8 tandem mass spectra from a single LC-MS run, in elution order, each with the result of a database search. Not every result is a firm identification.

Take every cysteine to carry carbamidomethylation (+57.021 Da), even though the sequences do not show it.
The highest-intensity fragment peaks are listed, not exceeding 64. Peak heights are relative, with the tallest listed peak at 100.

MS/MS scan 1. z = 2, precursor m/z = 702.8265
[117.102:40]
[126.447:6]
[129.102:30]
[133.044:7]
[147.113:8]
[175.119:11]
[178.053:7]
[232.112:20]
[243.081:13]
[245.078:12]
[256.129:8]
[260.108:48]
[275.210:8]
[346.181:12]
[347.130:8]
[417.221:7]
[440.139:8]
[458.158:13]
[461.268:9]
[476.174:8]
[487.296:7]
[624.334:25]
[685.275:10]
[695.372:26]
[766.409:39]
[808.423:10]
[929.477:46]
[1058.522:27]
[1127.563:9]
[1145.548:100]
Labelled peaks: 147.113 y1, 275.210 y2, 461.268 y4, 624.334 y5, 695.372 y6, 766.409 y7, 929.477 y8, 1058.522 y9, 1145.548 y10, 260.108 b2, 476.174 b4, 129.102 y1-H2O, 232.112 a2, 133.044 imm C(cam)
Proposed sequence: VCSQ(deam)YAAYGEKK (99%)

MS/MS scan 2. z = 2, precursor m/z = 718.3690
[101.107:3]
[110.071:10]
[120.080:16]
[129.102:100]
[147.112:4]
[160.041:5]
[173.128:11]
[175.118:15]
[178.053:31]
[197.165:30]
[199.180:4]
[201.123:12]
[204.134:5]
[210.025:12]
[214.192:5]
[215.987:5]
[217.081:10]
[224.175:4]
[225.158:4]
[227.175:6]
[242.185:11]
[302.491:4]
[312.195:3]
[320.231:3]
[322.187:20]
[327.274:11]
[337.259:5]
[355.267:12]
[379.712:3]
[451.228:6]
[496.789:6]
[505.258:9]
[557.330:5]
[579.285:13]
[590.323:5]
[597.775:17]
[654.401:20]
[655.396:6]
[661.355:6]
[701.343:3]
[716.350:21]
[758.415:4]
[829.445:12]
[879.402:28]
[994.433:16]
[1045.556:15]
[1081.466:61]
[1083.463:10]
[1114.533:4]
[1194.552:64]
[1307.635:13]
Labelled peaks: 175.118 y1, 322.187 y2, 451.228 y3, 579.285 y4, 716.350 y5, 879.402 y6, 994.433 y7, 1081.466 y8, 1194.552 y9, 597.775 y9++, 1307.635 y10, 242.185 b2, 355.267 b3, 557.330 b5, 1114.533 b9, 224.175 b2-H2O, 225.158 b2-NH3, 337.259 b3-H2O, 101.107 a1, 214.192 a2, 327.274 a3, 173.128 int IS-CO, 199.180 int II-CO, 201.123 int IS, 227.175 int II, 110.071 imm H, 120.080 imm F
Proposed sequence: KIISDYHQQ(deam)FR (95%)

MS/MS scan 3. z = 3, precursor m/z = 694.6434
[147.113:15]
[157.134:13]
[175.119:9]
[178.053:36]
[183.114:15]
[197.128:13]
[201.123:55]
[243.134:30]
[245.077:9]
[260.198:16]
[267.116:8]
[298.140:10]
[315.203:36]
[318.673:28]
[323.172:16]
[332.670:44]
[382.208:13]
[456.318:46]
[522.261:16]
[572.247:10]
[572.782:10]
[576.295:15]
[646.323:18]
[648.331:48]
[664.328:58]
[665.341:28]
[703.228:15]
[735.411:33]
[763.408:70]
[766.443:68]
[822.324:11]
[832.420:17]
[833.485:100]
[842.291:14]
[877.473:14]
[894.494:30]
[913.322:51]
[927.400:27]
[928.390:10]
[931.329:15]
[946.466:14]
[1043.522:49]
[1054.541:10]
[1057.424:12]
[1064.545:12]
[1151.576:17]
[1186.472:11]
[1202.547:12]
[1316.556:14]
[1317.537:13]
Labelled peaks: 147.113 y1, 260.198 y2, 456.318 y4, 766.443 y8, 894.494 y9, 1054.541 y10, 1151.576 y11, 576.295 y11++, 927.400 y17++, 931.329 b8, 877.473 y9-NH3, 298.140 b3-H2O, 842.291 b7-H2O, 913.322 b8-H2O, 201.123 a2
Proposed sequence: EVSSCHCAPCQGN(-nh3)GVPVLK (35%)

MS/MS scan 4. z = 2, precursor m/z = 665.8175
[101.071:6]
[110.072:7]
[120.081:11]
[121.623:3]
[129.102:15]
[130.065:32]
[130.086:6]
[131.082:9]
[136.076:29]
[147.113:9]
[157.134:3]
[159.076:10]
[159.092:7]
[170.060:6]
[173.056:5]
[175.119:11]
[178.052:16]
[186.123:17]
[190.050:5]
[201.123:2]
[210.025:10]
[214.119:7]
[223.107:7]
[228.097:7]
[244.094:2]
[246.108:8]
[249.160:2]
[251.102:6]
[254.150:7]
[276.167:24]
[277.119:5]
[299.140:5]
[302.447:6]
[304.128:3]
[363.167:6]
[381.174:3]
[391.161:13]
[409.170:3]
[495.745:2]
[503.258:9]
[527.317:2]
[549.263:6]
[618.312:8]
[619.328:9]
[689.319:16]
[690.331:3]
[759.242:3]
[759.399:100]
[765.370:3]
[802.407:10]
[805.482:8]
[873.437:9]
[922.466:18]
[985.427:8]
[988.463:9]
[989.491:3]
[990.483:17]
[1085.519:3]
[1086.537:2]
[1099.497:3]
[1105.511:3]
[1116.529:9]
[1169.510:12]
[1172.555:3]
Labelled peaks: 175.119 y1, 276.167 y2, 549.263 y5, 759.399 y7, 922.466 y8, 1085.519 y9, 1172.555 y10, 159.076 b2, 246.108 b3, 409.170 b4, 228.097 b3-H2O, 391.161 b4-H2O, 131.082 a2, 381.174 a4, 136.076 imm Y
Proposed sequence: SASYYPLTGDTR (99%)

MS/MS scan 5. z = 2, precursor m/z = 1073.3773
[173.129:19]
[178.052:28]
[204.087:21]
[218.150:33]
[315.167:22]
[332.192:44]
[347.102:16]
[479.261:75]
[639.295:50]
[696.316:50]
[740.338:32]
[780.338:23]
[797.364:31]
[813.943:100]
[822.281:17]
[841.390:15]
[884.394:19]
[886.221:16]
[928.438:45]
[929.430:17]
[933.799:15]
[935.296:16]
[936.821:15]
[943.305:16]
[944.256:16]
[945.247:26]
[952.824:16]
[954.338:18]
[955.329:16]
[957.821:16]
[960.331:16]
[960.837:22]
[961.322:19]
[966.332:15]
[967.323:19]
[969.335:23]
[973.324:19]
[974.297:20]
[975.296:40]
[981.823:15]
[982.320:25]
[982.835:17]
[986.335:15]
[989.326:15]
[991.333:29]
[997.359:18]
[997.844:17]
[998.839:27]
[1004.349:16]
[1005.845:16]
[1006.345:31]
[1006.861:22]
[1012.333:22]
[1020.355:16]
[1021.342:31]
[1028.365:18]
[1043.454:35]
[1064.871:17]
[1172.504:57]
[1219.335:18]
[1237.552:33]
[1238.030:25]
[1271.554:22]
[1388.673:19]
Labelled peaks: 218.150 y2, 332.192 y3, 479.261 y4, 639.295 y5, 740.338 y6, 841.390 y7, 1043.454 y9, 1172.504 y10, 1271.554 y11, 973.324 y16++, 315.167 y3-NH3, 1021.342 y17-NH3++, 173.129 a2, 1064.871 parent-NH3++, 347.102 int GEC
Proposed sequence: SLGECCDVEDSTTCFNAK with an iron(III) ion in place of three protons (+52.911 Da) (unlocalised) (90%)

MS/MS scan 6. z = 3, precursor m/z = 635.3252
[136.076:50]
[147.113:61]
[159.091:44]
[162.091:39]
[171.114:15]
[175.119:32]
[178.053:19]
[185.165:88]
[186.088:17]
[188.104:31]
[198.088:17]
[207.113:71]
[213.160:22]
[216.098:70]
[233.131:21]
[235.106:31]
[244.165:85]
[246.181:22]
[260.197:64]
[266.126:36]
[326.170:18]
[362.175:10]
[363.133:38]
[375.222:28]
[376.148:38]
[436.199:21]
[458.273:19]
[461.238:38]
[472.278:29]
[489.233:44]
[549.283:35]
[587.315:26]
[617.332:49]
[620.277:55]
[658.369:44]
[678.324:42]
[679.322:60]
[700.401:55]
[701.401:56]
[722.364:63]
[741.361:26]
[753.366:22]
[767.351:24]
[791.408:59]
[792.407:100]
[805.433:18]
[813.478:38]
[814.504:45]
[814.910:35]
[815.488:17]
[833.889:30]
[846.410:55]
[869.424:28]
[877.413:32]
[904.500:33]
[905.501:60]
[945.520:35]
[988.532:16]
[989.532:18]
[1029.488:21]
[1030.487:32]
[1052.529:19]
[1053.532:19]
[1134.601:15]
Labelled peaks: 175.119 y1, 722.364 y6, 869.424 y7, 1134.601 y9, 753.366 y12++, 846.410 y13++, 213.160 b2, 658.369 y6-CH4SO, 805.433 y7-CH4SO, 185.165 a2, 159.091 imm W
Proposed sequence: VLWDQQHKFPVFM(ox)GR (80%)

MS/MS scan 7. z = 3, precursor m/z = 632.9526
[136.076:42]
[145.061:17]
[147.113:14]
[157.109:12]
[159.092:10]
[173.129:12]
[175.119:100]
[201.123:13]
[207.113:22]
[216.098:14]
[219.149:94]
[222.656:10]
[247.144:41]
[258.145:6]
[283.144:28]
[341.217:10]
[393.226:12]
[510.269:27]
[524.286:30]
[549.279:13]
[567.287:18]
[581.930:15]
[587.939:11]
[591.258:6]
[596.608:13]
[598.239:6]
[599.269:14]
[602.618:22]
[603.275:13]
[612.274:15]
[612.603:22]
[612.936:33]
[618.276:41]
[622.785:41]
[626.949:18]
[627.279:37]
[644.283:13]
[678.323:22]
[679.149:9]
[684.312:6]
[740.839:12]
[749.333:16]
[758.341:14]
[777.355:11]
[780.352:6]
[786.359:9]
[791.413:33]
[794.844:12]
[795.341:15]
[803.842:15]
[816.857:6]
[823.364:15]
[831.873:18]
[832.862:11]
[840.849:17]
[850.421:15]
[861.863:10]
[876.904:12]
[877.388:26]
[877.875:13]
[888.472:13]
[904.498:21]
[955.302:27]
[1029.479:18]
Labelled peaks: none
Proposed sequence: no peptide assigned

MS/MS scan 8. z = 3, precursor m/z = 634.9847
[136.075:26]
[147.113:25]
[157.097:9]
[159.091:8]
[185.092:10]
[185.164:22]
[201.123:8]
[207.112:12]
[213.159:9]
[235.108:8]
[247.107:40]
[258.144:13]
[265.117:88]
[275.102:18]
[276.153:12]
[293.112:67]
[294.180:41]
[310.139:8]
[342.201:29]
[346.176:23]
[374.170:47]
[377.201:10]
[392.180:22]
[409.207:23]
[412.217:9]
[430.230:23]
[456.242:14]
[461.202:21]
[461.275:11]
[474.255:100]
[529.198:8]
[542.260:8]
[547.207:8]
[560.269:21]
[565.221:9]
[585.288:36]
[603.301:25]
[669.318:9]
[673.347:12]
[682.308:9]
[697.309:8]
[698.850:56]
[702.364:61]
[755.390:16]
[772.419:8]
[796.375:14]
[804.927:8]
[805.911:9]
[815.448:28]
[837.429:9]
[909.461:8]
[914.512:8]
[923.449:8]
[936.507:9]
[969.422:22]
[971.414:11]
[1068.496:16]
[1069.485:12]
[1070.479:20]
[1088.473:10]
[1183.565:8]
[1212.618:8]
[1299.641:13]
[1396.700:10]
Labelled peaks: 147.113 y1, 276.153 y2, 377.201 y3, 474.255 y4, 603.301 y5, 702.364 y6, 815.448 y7, 914.512 y8, 805.911 y14++, 293.112 b2, 392.180 b3, 1088.473 b9, 258.144 y2-H2O, 456.242 y4-H2O, 585.288 y5-H2O, 275.102 b2-H2O, 374.170 b3-H2O, 971.414 b8-H2O, 1070.479 b9-H2O, 1183.565 b10-H2O, 265.117 a2, 157.097 int PS-CO, 185.092 int PS, 185.164 int VL-CO, 207.112 int SF-CO, 213.159 int VL, 235.108 int SF, 342.201 int IVE, 697.309 int PSFE(al)VI, 136.075 imm Y
Proposed sequence: EYVLPSFEVIVEPTEK + an aluminium ion in place of three protons (+23.958 Da) (site open) (90%)

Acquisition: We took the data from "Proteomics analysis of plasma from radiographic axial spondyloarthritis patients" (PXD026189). The biological material was derived from Homo sapiens. Recorded for this sample: material: depleted plasma; time: baseline; treatment: none (pre-treatment); clinical group: axial spondyloarthritis, responder. Proteolytic enzyme: trypsin. Instrument for these spectra: Q Exactive HF.